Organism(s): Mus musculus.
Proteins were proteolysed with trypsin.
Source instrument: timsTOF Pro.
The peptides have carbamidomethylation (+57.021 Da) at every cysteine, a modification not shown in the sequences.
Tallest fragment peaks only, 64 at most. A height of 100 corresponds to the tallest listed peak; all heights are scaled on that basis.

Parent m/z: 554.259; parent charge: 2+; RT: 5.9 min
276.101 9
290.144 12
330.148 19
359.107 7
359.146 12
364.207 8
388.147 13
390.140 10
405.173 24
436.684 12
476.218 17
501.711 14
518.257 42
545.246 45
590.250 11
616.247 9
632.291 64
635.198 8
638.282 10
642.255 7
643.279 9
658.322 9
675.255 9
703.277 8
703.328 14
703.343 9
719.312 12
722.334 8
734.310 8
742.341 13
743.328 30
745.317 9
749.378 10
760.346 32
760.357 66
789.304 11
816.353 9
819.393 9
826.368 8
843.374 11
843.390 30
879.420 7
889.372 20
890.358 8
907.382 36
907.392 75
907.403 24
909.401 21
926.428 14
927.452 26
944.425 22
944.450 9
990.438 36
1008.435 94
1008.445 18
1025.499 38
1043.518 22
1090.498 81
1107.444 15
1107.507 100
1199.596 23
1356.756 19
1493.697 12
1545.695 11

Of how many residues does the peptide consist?
9 residues in total.

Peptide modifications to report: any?
Yes. Reportable: oxidation on M3, deamidation on N7 and deamidation on N8.

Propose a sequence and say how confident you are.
{"VTM(ox)QNLN(deam)N(deam)R": "99%"}

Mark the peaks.
290.144	y2
330.148	b3-H2O
388.147	y3-NH3
405.173	y3
476.218	b4
518.257	y4
545.246	prec-H2O^2
590.250	b5
632.291	y5
703.343	b6
743.328	y6-NH3
760.357	y6
843.390	y7-CH4SO
890.358	y7-NH3
907.392	y7
990.438	y8-H2O
1008.445	y8
1107.507	prec

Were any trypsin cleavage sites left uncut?
None.

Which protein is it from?
Keratin, type I cytoskeletal 28 (Krt28, A6BLY7), residues 86 to 94.

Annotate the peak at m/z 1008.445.
That peak, m/z 1008.445, is y8: the last 8 residues (TMQNLNNR), charge 1+.

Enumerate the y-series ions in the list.
y2, y3, y4, y5, y6, y7 and y8.